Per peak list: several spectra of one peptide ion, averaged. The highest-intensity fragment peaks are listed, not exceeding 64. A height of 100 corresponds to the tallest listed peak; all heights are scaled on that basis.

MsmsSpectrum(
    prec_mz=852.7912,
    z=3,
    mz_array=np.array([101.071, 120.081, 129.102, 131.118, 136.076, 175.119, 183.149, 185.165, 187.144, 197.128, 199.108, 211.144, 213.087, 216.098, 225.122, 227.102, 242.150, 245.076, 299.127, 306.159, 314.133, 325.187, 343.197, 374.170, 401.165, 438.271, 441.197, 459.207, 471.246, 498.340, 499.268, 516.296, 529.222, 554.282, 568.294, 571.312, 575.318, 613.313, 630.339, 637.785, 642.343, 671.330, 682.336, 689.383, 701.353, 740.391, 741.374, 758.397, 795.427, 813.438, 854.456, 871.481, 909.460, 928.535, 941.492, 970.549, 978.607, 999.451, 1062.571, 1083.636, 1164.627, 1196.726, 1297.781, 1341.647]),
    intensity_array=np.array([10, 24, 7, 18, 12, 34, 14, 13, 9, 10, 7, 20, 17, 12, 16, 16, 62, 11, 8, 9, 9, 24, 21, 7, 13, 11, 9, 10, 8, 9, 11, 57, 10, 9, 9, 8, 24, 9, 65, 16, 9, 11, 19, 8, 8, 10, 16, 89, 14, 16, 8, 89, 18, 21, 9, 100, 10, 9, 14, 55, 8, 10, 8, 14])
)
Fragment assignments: 175.119 y1 +R | 306.159 y2 +M | 516.296 y4 +PI | 630.339 y5 +N | 758.397 y6 +Q | 871.481 y7 +L | 970.549 y8 +V | 1083.636 y9 +I | 1196.726 y10 +L | 242.150 b2 +IQ | 343.197 b3 +T | 571.312 b5 +ID | 813.438 b7 +EI | 499.268 y4-NH3 | 613.313 y5-NH3 | 741.374 y6-NH3 | 854.456 y7-NH3 | 225.122 b2-NH3 | 325.187 b3-H2O | 438.271 b4-H2O | 554.282 b5-NH3 | 682.336 b6-H2O | 795.427 b7-H2O | 183.149 int. PI-CO | 211.144 int. PI | 245.076 int. DE | 459.207 int. TIDE | 471.246 int. IDEI | 101.071 Q immonium
Ranking:
- IQTIDEIQ[Deamidated]STETLIVLQNPIMR (secure, 99%)
Modifications: deamidation on Q8 | Formula: C111H190N28O38S | Calculated mass: 2555.3517 Da | Intensity explained: 66% | Bonds covered: 13 of 21 | Protein: Regulatory protein AsnC (asnC, P0ACI6) | Order not fixed by the main ion series: I1-Q2, I4-D5, E6-I7, Q8-T12, P19-I20

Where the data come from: The specimen is from Escherichia coli. MS2 fragmentation method: HCD.